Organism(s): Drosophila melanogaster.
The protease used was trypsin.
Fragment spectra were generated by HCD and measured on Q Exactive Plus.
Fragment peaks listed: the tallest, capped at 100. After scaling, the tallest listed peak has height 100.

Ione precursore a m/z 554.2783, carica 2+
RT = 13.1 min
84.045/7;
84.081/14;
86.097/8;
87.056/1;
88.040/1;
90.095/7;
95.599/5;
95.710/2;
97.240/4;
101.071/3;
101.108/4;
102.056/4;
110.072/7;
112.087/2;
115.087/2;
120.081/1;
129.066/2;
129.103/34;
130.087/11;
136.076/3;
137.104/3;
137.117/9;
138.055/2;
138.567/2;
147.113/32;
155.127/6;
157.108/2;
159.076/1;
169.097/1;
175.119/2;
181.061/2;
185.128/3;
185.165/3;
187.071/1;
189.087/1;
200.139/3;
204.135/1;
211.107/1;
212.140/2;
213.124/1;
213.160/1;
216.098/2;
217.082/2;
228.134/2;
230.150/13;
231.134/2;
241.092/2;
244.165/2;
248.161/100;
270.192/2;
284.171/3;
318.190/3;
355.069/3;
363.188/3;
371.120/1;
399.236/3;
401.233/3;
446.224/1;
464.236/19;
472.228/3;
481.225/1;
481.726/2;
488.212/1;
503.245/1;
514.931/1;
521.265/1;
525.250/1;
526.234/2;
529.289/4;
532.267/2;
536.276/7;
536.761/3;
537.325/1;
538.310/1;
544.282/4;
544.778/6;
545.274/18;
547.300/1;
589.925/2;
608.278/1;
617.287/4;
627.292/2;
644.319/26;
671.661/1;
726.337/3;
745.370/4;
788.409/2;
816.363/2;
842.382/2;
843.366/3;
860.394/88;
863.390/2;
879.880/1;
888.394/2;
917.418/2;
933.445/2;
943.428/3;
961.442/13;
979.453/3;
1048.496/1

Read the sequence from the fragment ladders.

The uncharged mass of the precursor at m/z 554.2783 (2+) is 1106.542 Da.

Beginning at water plus a proton (19.018), read the y ions from the C-terminus:
y1 147.113: +128.095 = K
y2 248.161: +101.048 = T
y3 363.188: +115.027 = D
y4 464.236: +101.048 = T
The last y ion falls 643.31 short of MH+, which corresponds to an unassigned stretch

The b ladder begins at 1.007 (a proton) and is read from the N-terminus:
b2 270.192: +269.185 = a gap consistent with L/I + R
b3 401.233: +131.041 = M
b4 529.289: +128.056 = Q
b5 644.319: +115.030 = D
b6 745.370: +101.051 = T
b7 860.394: +115.024 = D
b8 961.442: +101.048 = T
MH+ less water exceeds the last b ion by 128.10, corresponding to K

Result: <269.185>MQDTDTK, incomplete where a mass is shown.

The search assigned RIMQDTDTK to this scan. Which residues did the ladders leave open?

Gap 269.185 -> RI (269.185)
Calculated mass 1106.539 Da; observed 1106.542 Da.

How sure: 0.99
Assignments: 84.045: immonium Q-17 | 84.081: immonium K-17 | 86.097: immonium L/I | 88.040: immonium D | 101.071: immonium Q | 101.108: immonium K | 112.087: immonium R-17 | 129.103: y1-18 | 130.087: y1-17 | 147.113: y1 | 189.087: int(DT-28) | 217.082: int(DT) | 230.150: y2-18 | 231.134: y2-17 | 248.161: y2 | 270.192: b2 | 363.188: y3 | 401.233: b3 | 446.224: y4-18 | 464.236: y4 | 481.225: b8^2+ | 481.726: b8^2+ iso1 | 529.289: b4 | 545.274: precursor-18^2+ | 627.292: b5-17 | 644.319: b5 | 745.370: b6 | 842.382: b7-18 | 843.366: b7-17 | 860.394: b7 | 933.445: a8 | 943.428: b8-18 | 961.442: b8